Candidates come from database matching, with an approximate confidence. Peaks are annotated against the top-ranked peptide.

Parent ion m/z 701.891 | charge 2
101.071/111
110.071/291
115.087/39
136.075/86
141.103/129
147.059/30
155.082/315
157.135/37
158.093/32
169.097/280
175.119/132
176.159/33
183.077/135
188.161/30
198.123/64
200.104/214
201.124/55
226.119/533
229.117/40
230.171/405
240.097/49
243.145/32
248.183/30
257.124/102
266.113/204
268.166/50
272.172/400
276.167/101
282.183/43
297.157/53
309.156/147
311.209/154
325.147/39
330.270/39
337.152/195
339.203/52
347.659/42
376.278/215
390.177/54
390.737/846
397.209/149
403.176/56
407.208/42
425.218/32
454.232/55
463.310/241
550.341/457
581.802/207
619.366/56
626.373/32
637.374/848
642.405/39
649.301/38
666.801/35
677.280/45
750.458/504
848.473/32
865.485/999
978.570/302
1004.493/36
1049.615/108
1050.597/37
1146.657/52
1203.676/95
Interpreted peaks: 376.278 is y1 +K(tmt); 463.310 is y2 +S; 550.341 is y3 +S; 637.374 is y4 +S; 750.458 is y5 +L; 865.485 is y6 +D; 978.570 is y7 +I; 1049.615 is y8 +A; 1146.657 is y9 +P; 1203.676 is y10 +G; 200.104 is b2 +AQ; 257.124 is b3 +G; 425.218 is b5 +PA; 619.366 is y4-H2O; 183.077 is b2-NH3; 240.097 is b3-NH3; 337.152 is b4-NH3; 407.208 is b5-H2O; 141.103 is internal PA-CO; 155.082 is internal GP; 169.097 is internal PA; 201.124 is internal LS; 226.119 is internal GPA; 229.117 is internal ID; 282.183 is internal PAI; 339.203 is internal GPAI; 397.209 is internal PAID; 101.071 is immonium Q; 230.171 is tag ion
Interpretation: AQGPAIDLSSSK(tmt)
Chance of being right: 99%
Mods: a TMT 6/10/11-plex tag on K12
Intensity explained: 65%
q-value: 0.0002
Protein: Formin-like protein 2 (Fmnl2, A2APV2)

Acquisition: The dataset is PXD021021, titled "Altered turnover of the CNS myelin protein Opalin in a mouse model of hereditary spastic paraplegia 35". The sample was sourced from Mus musculus. The sample: material: brain myelin; mixed conditions: wild type and FA2H knockout at 6, 13 and 17 months. The protein sample was treated with trypsin for digestion. Spectra were acquired on LTQ Orbitrap Velos. Fragment m/z values are singly charged equivalents where a charge could be assigned, and as recorded otherwise.